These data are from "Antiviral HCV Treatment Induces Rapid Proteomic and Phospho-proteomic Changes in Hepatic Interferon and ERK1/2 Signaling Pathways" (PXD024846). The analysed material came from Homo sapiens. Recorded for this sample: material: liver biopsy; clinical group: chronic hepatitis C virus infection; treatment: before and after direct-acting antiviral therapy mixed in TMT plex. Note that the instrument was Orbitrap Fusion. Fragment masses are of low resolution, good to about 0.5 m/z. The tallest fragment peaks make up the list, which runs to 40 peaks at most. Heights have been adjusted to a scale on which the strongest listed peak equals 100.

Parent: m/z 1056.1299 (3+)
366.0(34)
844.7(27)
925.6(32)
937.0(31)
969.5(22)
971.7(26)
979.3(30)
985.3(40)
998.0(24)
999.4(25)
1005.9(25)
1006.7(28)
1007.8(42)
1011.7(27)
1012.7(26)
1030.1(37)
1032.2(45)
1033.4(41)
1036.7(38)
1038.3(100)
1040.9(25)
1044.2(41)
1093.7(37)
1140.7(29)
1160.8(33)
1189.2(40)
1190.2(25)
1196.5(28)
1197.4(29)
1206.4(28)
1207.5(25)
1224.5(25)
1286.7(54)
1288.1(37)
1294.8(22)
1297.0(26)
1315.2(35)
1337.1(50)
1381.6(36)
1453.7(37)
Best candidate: unknown